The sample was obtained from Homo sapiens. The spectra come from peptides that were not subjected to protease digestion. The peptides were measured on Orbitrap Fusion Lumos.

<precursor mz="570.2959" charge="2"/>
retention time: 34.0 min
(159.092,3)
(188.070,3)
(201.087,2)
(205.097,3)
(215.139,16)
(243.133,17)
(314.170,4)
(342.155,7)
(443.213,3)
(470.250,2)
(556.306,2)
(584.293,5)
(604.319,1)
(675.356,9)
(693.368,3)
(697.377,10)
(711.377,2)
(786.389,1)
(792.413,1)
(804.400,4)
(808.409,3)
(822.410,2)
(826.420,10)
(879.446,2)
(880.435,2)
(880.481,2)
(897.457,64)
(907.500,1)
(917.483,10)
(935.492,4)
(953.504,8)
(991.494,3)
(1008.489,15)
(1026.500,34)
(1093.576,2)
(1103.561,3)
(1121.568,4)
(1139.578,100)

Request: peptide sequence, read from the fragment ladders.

The precursor at m/z 570.2959, charge 2+, has a neutral mass of 1138.577 Da.

y ladder as read from the C-terminus, with water plus a proton (19.018) as the base:
y1 205.097: +186.079 = W
y2 342.155: +137.058 = H
y3 470.250: +128.095 = K
y4 584.293: +114.043 = N
y5 697.377: +113.084 = L/I
y6 826.420: +129.043 = E
y7 897.457: +71.037 = A
y8 1026.500: +129.043 = E
Step from the final y ion to the whole peptide (MH+): 113.08 = L/I

The b ions, taken from the N-terminus, build up from a proton (1.007):
b2 243.133: +242.126 = a mass that would fit E + L/I, or K + N
b3 314.170: +71.037 = A
b4 443.213: +129.043 = E
b ion 935.492: +492.279 = an unassigned stretch
Going from the last b ion to the whole peptide (MH+ minus water): 186.08 = W

The matched sequence, IEAELNKHW, has a theoretical mass of 1138.577 Da. The ladders do not distinguish L from I.

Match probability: 99%
Explained peaks:
159.092  imm. W
201.087  int EA
205.097  y1
215.139  a2
243.133  b2
314.170  b3
342.155  y2
443.213  b4
470.250  y3
584.293  y4
697.377  y5
808.409  y6-H2O
826.420  y6
879.446  y7-H2O
880.435  y7-NH3
897.457  y7
907.500  a8
917.483  b8-H2O
935.492  b8
1008.489  y8-H2O
1026.500  y8
1139.578  precursor